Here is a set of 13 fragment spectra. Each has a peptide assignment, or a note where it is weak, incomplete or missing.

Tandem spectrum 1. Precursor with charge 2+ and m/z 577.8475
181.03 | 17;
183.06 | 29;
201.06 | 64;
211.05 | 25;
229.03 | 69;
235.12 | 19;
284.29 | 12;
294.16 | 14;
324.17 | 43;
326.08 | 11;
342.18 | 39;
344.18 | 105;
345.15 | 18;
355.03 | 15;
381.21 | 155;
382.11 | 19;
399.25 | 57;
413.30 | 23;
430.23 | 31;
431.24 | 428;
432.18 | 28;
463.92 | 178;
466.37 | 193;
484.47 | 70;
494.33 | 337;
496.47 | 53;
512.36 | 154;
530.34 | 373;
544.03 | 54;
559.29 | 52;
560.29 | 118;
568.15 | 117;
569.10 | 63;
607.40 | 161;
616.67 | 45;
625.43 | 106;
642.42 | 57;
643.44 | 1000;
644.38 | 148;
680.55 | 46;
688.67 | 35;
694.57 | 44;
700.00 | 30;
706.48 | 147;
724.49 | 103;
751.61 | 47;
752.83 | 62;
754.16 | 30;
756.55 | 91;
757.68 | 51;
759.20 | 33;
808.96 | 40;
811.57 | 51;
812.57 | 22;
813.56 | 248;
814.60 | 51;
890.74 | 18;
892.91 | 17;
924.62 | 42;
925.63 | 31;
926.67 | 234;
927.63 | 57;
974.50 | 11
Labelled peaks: y2 344.18, y3 431.24, y4 530.34, y5 643.44, y6 756.55, y7 813.56, y8 926.67, y8^2+ 463.92, b2 229.03, b3 342.18, b4 399.25, b5 512.36, b6 625.43, b7 724.49, b8 811.57, y3-H2O 413.30, b2-H2O 211.05, b3-H2O 324.17, b4-H2O 381.21, b5-H2O 494.33, b6-H2O 607.40, b7-H2O 706.48, a2 201.06, b4-H2O isotope 382.11, y3 isotope 432.18, y5 isotope 644.38, y6 isotope 757.68, b8 isotope 812.57, y7 isotope 814.60, y8 isotope 927.63
Potential peptides: {"EVLGILVSYR(+6)": 0.99}
Precursor mass error: +0.2 ppm; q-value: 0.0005

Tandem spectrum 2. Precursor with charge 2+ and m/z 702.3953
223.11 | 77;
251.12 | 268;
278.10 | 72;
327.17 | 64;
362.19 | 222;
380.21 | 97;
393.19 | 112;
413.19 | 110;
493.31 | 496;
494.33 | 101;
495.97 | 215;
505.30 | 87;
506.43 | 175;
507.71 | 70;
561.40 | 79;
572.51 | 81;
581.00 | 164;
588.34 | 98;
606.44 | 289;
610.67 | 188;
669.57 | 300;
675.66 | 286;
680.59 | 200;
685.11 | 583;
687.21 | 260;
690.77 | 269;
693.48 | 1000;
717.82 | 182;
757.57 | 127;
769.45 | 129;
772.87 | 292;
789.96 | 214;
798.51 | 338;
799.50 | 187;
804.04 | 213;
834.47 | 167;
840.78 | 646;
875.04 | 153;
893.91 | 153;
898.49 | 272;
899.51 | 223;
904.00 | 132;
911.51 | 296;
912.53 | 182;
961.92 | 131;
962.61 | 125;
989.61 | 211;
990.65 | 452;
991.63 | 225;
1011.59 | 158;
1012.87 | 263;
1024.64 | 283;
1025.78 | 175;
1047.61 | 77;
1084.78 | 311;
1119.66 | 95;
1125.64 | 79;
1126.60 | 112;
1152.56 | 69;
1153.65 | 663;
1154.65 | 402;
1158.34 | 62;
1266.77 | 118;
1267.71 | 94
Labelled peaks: y3 393.19, y4 506.43, y6 798.51, y7 911.51, y8 1024.64, y9 1153.65, y10 1266.77, b2 251.12, b3 380.21, b4 493.31, b5 606.44, b6 769.45, b7 898.49, b8 1011.59, b9 1125.64, b3-H2O 362.19, b5-H2O 588.34, a2 223.11, precursor-H2O^2+ 693.48, b4 isotope 494.33, y6 isotope 799.50, y7 isotope 912.53, y8 isotope 1025.78, y9 isotope 1154.65, y10 isotope 1267.71
Potential peptides: {"HLEIIYEINQK(+4)": 0.99}
Precursor mass error: +0.2 ppm; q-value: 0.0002

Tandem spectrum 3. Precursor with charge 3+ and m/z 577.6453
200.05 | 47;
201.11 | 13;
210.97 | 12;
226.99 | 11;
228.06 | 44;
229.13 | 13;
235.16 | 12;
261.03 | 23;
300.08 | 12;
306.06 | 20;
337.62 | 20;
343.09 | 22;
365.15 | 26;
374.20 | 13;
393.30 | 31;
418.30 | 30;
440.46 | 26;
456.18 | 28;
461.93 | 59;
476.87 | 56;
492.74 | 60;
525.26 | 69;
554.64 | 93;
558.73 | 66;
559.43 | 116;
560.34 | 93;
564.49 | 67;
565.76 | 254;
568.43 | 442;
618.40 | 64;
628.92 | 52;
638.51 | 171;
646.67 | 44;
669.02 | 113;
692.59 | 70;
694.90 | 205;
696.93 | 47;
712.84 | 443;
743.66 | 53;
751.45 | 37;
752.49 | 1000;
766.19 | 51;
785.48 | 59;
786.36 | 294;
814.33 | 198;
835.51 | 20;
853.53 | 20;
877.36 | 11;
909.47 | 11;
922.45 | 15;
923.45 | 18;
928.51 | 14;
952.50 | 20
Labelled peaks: y6 786.36, y8^2+ 492.74, y10^2+ 638.51, y11^2+ 694.90, y12^2+ 752.49, b2 228.06, b3 343.09, b4 456.18, b9^2+ 554.64, a2 200.05
Potential peptides: {"NLDIER(+6)PTYTNLNR(+6)": 0.80}

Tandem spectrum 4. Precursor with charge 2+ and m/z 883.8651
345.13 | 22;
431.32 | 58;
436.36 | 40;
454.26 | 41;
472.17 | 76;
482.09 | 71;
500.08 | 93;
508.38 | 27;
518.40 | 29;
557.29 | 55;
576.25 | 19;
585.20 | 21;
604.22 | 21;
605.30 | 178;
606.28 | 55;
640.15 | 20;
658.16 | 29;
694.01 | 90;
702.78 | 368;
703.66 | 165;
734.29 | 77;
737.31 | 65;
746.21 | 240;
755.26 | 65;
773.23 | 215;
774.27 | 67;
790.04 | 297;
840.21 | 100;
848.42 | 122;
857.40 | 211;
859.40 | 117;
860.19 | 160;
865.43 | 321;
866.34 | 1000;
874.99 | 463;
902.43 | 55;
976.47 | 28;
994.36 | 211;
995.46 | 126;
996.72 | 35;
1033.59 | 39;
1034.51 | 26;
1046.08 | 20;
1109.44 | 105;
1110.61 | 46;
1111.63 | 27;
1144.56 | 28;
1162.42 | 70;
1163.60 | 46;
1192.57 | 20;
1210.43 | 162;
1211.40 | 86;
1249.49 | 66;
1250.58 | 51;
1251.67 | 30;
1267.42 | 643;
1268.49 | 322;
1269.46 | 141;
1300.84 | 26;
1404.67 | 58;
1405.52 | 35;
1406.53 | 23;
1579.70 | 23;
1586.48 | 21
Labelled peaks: y3 431.32, y4 518.40, y5 605.30, y6 734.29, y7 865.43, y8 994.36, y9 1109.44, y10 1210.43, y11 1267.42, y12^2+ 702.78, y13^2+ 746.21, y14^2+ 790.04, y15^2+ 840.21, b5 500.08, b6 557.29, b7 658.16, b8 773.23, b9 902.43, b11 1162.42, b15 1586.48, y8-H2O 976.47, y10-H2O 1192.57, y12-H2O^2+ 694.01, b4-H2O 345.13, b5-H2O 482.09, b7-H2O 640.15, b8-H2O 755.26, a5 472.17, precursor-H2O^2+ 874.99, y5 isotope 606.28, b8 isotope 774.27, y8 isotope 995.46, y9 isotope 1110.61, b11 isotope 1163.60, y10 isotope 1211.40, y11 isotope 1268.49
Potential peptides: {"STSSHGTDEMESSSYR(+6)": 0.99}
Precursor mass error: -0.0 ppm; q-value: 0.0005

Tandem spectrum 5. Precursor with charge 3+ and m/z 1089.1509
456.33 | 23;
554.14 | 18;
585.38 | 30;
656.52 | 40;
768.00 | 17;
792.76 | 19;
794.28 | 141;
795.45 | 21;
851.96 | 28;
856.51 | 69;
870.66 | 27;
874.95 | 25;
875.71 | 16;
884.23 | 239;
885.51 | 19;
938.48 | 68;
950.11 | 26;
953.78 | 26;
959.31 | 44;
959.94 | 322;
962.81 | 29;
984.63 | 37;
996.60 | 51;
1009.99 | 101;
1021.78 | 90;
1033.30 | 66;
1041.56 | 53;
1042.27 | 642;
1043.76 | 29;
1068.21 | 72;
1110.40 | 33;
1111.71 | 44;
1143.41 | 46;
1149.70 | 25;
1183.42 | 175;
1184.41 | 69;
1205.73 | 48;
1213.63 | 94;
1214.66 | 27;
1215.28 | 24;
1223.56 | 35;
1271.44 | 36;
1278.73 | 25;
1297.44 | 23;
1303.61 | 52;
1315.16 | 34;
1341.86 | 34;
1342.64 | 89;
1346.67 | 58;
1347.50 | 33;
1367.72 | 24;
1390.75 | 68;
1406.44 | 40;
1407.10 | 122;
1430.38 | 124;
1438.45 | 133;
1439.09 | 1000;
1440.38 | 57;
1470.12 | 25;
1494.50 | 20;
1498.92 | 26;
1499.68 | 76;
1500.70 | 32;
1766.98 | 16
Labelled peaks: y3 456.33, y4 585.38, y7 856.51, y11 1213.63, y12 1342.64, y17 1766.98, y17^2+ 884.23, y18^2+ 950.11, y20^2+ 1042.27, y25^2+ 1346.67, y27^2+ 1439.09, b11 1183.42, b14 1499.68, b24^2+ 1205.73, y17-H2O^2+ 874.95, y27-NH3^2+ 1430.38, b11 isotope 1184.41, y11 isotope 1214.66, b14 isotope 1500.70
Potential peptides: {"SSSQPSSC(cam)C(cam)SDPSK(+4)PGGNVEGATQSLAEQM(ox)R(+6)": 0.99}
Precursor mass error: -0.5 ppm; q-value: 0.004

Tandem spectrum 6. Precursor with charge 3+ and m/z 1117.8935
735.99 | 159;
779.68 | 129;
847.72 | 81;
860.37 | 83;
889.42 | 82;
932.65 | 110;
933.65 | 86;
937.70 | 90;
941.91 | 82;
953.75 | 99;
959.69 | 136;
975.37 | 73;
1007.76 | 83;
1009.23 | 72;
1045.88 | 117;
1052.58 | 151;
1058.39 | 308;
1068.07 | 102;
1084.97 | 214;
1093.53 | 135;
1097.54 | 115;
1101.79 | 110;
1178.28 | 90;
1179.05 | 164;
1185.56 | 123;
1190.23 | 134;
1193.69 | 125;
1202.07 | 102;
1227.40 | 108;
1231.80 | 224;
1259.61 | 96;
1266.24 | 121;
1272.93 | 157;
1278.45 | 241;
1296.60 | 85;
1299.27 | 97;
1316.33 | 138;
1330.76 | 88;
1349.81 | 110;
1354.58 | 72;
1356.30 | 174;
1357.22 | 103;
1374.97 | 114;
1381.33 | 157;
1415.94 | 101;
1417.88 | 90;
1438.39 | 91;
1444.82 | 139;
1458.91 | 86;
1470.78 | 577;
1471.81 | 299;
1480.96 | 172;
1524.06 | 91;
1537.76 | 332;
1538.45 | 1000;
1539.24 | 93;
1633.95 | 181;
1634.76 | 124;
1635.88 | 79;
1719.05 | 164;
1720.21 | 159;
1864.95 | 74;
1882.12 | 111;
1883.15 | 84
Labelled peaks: y8 937.70, y10 1185.56, y11 1272.93, y13 1470.78, y13^2+ 735.99, y14 1633.95, y22^2+ 1278.45, b15 1719.05, b15^2+ 860.37, b16 1882.12, b16^2+ 941.91, b25^2+ 1444.82, b27^2+ 1537.76, b7-H2O 779.68, b13-H2O 1415.94, b16-NH3 1864.95, b16-H2O^2+ 932.65, y13 isotope 1471.81, y14 isotope 1634.76, b15 isotope 1720.21, b16 isotope 1883.15
Potential peptides: {"EK(+4)IPIIVGDYGPM(ox)WVYPTSTFDC(cam)VVADPR(+6)": 0.90}
Precursor mass error: -0.4 ppm; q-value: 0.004

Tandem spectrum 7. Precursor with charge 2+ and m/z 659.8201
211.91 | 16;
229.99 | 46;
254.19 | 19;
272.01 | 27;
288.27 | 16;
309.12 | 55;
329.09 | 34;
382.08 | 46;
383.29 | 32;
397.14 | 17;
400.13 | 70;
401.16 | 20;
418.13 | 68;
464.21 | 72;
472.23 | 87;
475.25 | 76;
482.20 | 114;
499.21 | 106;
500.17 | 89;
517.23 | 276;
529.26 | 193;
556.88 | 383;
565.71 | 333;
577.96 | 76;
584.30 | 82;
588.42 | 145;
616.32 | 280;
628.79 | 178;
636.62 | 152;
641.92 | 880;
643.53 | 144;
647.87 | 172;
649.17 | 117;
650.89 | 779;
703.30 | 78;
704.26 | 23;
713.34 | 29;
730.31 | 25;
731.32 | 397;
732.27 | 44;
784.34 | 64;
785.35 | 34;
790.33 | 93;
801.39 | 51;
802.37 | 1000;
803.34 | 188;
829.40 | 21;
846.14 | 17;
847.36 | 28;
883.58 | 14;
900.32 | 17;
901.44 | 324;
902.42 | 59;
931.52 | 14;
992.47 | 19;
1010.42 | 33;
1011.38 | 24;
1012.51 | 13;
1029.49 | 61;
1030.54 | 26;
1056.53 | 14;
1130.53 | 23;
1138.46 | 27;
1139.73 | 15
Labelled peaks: y2 309.12, y3 472.23, y4 529.26, y5 616.32, y6 731.32, y7 802.37, y8 901.44, y9 1029.49, y10 1130.53, y10^2+ 565.71, b4 418.13, b5 517.23, b6 588.42, b7 703.30, b8 790.33, b9 847.36, b10 1010.42, b11 1138.46, y6-H2O 713.34, y7-H2O 784.34, y10-H2O^2+ 556.88, b3-H2O 272.01, b4-H2O 400.13, b5-H2O 499.21, b9-H2O 829.40, precursor-H2O^2+ 650.89, b7 isotope 704.26, y6 isotope 732.27, y7 isotope 803.34, y8 isotope 902.42, y9 isotope 1030.54
Potential peptides: {"STTQVADSGYQR(+6)": 0.99}
Precursor mass error: +0.0 ppm; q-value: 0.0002

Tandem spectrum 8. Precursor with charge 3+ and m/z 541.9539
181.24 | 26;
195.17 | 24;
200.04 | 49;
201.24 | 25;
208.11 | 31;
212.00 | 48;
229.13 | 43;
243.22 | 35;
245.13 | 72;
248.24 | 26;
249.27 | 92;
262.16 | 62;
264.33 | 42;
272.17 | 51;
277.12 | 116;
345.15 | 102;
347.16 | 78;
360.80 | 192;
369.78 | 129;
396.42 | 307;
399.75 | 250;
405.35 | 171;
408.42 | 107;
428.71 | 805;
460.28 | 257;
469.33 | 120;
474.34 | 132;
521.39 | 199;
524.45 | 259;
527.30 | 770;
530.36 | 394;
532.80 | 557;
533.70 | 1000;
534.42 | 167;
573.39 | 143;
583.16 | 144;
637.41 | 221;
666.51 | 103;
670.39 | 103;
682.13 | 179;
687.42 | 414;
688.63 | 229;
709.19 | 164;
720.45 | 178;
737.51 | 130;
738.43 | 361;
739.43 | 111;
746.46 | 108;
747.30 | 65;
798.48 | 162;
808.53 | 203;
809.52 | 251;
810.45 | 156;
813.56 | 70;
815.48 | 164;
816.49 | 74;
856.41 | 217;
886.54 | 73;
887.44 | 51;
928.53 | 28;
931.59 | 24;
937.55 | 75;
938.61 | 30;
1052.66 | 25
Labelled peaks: y2 208.11, y3 345.15, y4 460.28, y5 573.39, y6 687.42, y7 815.48, y7^2+ 408.42, y8 886.54, y12^2+ 682.13, b2 262.16, b4 474.34, b5 637.41, b6 738.43, b6^2+ 369.78, b7 809.52, b7^2+ 405.35, b8 937.55, b8^2+ 469.33, b10^2+ 583.16, b12^2+ 709.19, b13^2+ 737.51, y6-NH3 670.39, y7-NH3 798.48, b2-NH3 245.13, b6-H2O 720.45, b7-H2O^2+ 396.42, b6 isotope 739.43, b7 isotope 810.45, y7 isotope 816.49, y8 isotope 887.44, b8 isotope 938.61
Potential peptides: {"VR(+6)PDYTAQNLDHGK(+4)": 0.99}
Precursor mass error: -0.7 ppm; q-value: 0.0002

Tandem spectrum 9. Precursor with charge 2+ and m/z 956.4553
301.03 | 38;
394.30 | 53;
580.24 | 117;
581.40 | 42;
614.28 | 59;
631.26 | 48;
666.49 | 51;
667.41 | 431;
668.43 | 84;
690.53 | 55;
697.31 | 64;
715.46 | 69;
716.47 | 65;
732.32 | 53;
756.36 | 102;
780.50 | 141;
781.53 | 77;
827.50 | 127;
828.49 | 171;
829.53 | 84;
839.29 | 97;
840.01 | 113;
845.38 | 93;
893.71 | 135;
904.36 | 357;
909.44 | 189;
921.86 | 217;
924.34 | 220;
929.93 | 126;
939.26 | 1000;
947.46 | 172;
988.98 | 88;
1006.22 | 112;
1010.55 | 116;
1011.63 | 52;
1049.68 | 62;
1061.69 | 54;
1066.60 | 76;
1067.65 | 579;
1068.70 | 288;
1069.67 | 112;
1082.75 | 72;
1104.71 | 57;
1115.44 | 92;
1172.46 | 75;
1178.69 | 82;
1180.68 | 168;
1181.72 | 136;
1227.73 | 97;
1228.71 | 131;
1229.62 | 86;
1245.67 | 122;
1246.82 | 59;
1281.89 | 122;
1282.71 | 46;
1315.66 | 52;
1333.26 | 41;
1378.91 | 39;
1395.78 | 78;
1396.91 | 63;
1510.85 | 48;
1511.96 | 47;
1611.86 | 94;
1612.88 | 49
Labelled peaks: y3 394.30, y4 580.24, y5 667.41, y6 780.50, y7 909.44, y8 1010.55, y9 1067.65, y10 1180.68, y11 1281.89, y12 1395.78, y13 1510.85, y14 1611.86, b5 631.26, b6 732.32, b7 845.38, b11 1245.67, y9-H2O 1049.68, b5-NH3 614.28, b6-NH3 715.46, b7-H2O 827.50, b7-NH3 828.49, b10-NH3 1115.44, b11-H2O 1227.73, b11-NH3 1228.71, b12-NH3 1315.66, precursor-H2O^2+ 947.46, y4 isotope 581.40, y5 isotope 668.43, y6 isotope 781.53, b7-NH3 isotope 829.53, y8 isotope 1011.63, y9 isotope 1068.70, y10 isotope 1181.72, b11-NH3 isotope 1229.62, b11 isotope 1246.82, y11 isotope 1282.71, y12 isotope 1396.91, y13 isotope 1511.96, y14 isotope 1612.88
Potential peptides: {"WNTDNTLGTEISWENK(+4)": 0.99}
Precursor mass error: +0.6 ppm; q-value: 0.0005

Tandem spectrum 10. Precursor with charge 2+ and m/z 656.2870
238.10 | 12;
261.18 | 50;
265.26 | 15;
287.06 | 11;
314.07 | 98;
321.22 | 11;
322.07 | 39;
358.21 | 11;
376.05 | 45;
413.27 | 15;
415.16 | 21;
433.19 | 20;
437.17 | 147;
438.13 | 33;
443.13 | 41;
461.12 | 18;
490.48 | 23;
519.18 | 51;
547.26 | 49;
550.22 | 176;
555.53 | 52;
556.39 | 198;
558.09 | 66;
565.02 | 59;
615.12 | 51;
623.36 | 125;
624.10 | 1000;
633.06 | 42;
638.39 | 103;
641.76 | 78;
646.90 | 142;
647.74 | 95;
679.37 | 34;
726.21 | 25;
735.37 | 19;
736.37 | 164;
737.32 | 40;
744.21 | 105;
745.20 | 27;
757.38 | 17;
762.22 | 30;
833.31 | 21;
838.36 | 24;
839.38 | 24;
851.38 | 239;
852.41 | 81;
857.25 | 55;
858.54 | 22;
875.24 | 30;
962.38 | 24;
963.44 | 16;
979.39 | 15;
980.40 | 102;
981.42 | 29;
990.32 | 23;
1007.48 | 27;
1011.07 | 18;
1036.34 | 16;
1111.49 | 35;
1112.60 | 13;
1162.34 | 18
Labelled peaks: y3 322.07, y4 437.17, y5 550.22, y6 679.37, y7 736.37, y8 851.38, y9 980.40, y10 1111.49, y10^2+ 556.39, b4 461.12, b6 633.06, b7 762.22, b8 875.24, b9 990.32, y8-H2O 833.31, b3-H2O 314.07, b4-H2O 443.13, b5-H2O 558.09, b6-H2O 615.12, b7-H2O 744.21, b8-H2O 857.25, a4 433.19, y4 isotope 438.13, y7 isotope 737.32, y8 isotope 852.41, y9 isotope 981.42, y10 isotope 1112.60
Potential peptides: {"EAMEDGEIDGNK(+4)": 0.99}
Precursor mass error: -0.3 ppm; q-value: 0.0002

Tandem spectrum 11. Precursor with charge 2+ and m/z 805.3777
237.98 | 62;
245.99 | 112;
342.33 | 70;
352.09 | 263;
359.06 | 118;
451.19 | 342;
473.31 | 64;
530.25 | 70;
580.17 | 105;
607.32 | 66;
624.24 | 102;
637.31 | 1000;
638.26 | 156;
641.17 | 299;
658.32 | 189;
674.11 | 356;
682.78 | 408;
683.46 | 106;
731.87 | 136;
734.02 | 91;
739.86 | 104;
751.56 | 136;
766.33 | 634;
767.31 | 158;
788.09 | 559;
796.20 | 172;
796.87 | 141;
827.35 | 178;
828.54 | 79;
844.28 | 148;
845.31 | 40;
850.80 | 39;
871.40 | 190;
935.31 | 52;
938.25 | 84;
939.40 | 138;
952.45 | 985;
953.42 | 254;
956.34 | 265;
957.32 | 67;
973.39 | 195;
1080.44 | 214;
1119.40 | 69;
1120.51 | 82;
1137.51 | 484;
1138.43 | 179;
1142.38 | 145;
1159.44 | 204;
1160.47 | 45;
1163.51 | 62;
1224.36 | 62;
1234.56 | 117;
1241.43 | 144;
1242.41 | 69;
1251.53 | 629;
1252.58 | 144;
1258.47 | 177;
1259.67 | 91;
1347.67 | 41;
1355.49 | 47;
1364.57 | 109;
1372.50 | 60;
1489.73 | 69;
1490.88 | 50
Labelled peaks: y2 237.98, y3 352.09, y4 451.19, y5 580.17, y6 637.31, y7 766.33, y8 952.45, y9 1080.44, y10 1137.51, y11 1251.53, y12 1364.57, y12^2+ 682.78, y13^2+ 739.86, b2 245.99, b3 359.06, b4 473.31, b5 530.25, b6 658.32, b7 844.28, b8 973.39, b10 1159.44, b11 1258.47, b12 1372.50, y8-NH3 935.31, y10-H2O 1119.40, y10-NH3 1120.51, y11-NH3 1234.56, y12-NH3 1347.67, b6-NH3 641.17, b7-NH3 827.35, b8-NH3 956.34, b10-NH3 1142.38, b11-NH3 1241.43, b12-NH3 1355.49, precursor-H2O^2+ 796.20, y6 isotope 638.26, y7 isotope 767.31, b7-NH3 isotope 828.54, b7 isotope 845.31, y8 isotope 953.42, b8-NH3 isotope 957.32, y10 isotope 1138.43, b10 isotope 1160.47, b11-NH3 isotope 1242.41, y11 isotope 1252.58, b11 isotope 1259.67
Potential peptides: {"MNINGQWEGEVNGR(+6)": 0.99}
Precursor mass error: -0.1 ppm; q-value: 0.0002

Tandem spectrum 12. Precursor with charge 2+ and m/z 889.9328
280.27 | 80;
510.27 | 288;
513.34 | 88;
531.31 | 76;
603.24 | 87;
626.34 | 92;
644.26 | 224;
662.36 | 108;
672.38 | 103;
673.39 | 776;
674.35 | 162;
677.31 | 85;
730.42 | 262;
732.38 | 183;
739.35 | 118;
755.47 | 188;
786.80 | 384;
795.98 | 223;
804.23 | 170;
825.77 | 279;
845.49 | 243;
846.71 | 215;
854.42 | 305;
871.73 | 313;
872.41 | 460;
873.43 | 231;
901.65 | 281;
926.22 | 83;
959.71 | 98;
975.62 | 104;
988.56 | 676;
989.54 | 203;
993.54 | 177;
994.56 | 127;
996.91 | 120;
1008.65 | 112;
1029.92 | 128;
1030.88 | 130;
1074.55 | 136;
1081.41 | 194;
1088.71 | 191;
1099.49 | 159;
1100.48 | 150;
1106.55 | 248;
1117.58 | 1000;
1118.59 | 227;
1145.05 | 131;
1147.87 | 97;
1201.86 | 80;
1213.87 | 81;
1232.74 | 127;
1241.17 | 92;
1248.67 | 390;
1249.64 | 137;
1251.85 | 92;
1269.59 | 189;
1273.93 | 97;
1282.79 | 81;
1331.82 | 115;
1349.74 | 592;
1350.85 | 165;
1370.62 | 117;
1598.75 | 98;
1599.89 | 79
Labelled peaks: y2 280.27, y4 510.27, y5 673.39, y7 901.65, y8 988.56, y9 1117.58, y10 1248.67, y11 1349.74, y12^2+ 739.35, y13^2+ 795.98, b5 531.31, b6 662.36, b9 993.54, b10 1106.55, b11 1269.59, b12 1370.62, b14 1598.75, b5-H2O 513.34, b6-H2O 644.26, y5 isotope 674.35, y8 isotope 989.54, b9 isotope 994.56, y9 isotope 1118.59, y10 isotope 1249.64, y11 isotope 1350.85, b14 isotope 1599.89
Potential peptides: {"STLQTMESDIYTEVR(+6)": 0.99}
Precursor mass error: +0.6 ppm; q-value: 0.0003

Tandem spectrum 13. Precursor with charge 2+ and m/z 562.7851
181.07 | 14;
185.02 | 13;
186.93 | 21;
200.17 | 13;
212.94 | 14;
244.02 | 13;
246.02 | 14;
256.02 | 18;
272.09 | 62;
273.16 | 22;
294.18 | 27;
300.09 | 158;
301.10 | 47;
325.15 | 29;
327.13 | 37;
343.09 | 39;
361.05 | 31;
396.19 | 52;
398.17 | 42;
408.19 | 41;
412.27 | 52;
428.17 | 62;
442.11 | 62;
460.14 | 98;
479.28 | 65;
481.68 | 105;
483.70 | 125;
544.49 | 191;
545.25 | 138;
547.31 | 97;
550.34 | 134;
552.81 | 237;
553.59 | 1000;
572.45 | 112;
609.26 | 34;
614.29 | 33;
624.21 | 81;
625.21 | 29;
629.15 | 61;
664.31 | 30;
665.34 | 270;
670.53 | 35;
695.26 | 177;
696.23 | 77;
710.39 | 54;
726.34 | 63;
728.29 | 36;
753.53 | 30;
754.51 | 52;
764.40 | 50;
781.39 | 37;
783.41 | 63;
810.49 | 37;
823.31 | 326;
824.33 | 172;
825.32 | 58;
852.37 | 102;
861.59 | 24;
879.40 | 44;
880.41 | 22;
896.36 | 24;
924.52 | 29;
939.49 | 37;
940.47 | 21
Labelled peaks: y1 181.07, y2 294.18, y3 408.19, y4 479.28, y5 550.34, y6 665.34, y7 764.40, y8 879.40, b3 246.02, b4 361.05, b5 460.14, b4-H2O 343.09, b5-H2O 442.11, a6 547.31, precursor-H2O^2+ 553.59, y8 isotope 880.41
Potential peptides: {"SGTDVDAANLR(+6)": 0.99}
Precursor mass error: -0.8 ppm; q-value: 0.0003

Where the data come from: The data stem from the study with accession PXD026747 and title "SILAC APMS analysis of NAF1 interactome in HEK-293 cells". Species: Homo sapiens. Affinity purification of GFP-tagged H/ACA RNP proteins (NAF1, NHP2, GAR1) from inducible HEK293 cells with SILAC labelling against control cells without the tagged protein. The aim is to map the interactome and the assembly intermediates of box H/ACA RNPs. SILAC (light/medium/heavy) GFP-Trap IP, SDS-PAGE, ten gel slices, in-gel trypsin digestion, nanoLC on LTQ Orbitrap Elite, CID in ion trap. For digestion, trypsin was used. Mass spectrometer used: LTQ Orbitrap Elite. Fragment masses are of low resolution, good to about 0.5 m/z.